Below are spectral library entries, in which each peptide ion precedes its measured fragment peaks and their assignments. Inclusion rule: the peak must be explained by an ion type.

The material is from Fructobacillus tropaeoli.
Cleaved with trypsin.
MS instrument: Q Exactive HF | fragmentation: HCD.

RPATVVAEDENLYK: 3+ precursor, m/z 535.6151
70.066 (5) (immonium P)
72.081 (100) (immonium V)
74.061 (2) (y1(2+))
84.045 (9) (immonium E-H2O)
84.081 (7) (immonium K-NH3)
86.097 (22) (immonium L/I)
87.056 (2) (immonium N)
88.040 (1) (immonium D)
102.055 (14) (immonium E)
129.102 (9) (y1-H2O)
130.086 (5) (y1-NH3)
136.076 (5) (immonium Y)
143.118 (3) (internal-VA-CO)
147.113 (10) (y1)
155.081 (3) (internal-AT-H2O)
171.112 (2) (internal-VA)
173.092 (7) (internal-AT)
201.087 (5) (internal-AE)
217.082 (2) (internal-ED-CO)
227.065 (2) (internal-ED-H2O)
244.093 (2) (internal-EN)
245.077 (3) (internal-ED)
310.176 (7) (y2)
359.119 (4) (internal-DEN)
398.251 (2) (a4)
408.234 (6) (b4-H2O)
423.259 (4) (y3)
426.247 (9) (b4)
497.319 (12) (a5)
525.313 (33) (b5)
537.301 (2) (y4)
596.384 (4) (a6)
624.383 (9) (b6)
666.342 (2) (y5)
667.425 (2) (a7)
695.419 (2) (b7)
781.366 (3) (y6)
Match probability: 0.99

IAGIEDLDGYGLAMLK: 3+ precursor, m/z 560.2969
74.061 (1) (y1(2+))
84.045 (2) (immonium E-H2O)
84.081 (4) (immonium K-NH3)
86.097 (100) (immonium L/I)
88.040 (11) (immonium D)
102.056 (2) (immonium E)
104.053 (2) (immonium M)
129.102 (6) (y1-H2O)
130.086 (4) (y1-NH3)
136.076 (58) (immonium Y)
143.118 (13) (internal-GI-CO)
147.113 (10) (y1)
157.133 (9) (a2)
171.113 (8) (internal-GI)
185.128 (9) (b2)
193.097 (9) (internal-GY-CO)
201.123 (4) (internal-DL-CO)
203.084 (3) (internal-AM)
221.092 (2) (internal-GY)
227.065 (1) (internal-ED-H2O)
229.117 (4) (internal-DL)
242.150 (18) (b3)
242.185 (1) (y2-H2O)
243.132 (2) (internal-IE)
245.077 (3) (internal-ED)
260.197 (11) (y2)
278.114 (1) (internal-GYG)
286.140 (1) (internal-LDG)
300.154 (2) (internal-GIE)
327.239 (7) (a4)
344.144 (1) (internal-DLD)
355.234 (4) (b4)
358.158 (2) (internal-IED)
371.191 (3) (internal-AGIE)
373.189 (4) (internal-GLAM)
391.238 (7) (y3)
415.179 (3) (internal-GIED)
462.275 (12) (y4)
575.357 (3) (y5)
581.290 (2) (b6-H2O)
599.303 (6) (b6)
632.379 (20) (y6)
795.440 (1) (y7)
852.462 (1) (y8)
Match probability: 0.99

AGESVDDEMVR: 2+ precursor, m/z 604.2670
72.081 (41) (immonium V)
84.045 (20) (immonium E-H2O)
101.071 (22) (a2)
102.055 (100) (immonium E)
129.066 (82) (b2)
159.077 (9) (internal-GE-CO)
159.113 (21) (internal-SV-CO)
175.119 (37) (y1)
187.072 (45) (internal-GE)
187.108 (8) (internal-SV)
189.087 (4) (internal-ES-CO)
199.072 (18) (internal-ES-H2O)
217.082 (18) (internal-ES)
230.113 (9) (a3)
240.097 (4) (b3-H2O)
256.093 (15) (internal-GES-H2O)
257.163 (4) (y2-NH3)
258.108 (34) (b3)
274.104 (18) (internal-GES)
274.188 (14) (y2)
327.130 (19) (b4-H2O)
345.140 (13) (b4)
360.102 (6) (internal-DDE)
405.228 (21) (y3)
426.198 (6) (b5-H2O)
516.261 (3) (y4-H2O)
534.271 (29) (y4)
649.297 (32) (y5)
764.326 (43) (y6)
863.394 (6) (y7)
Match probability: 0.99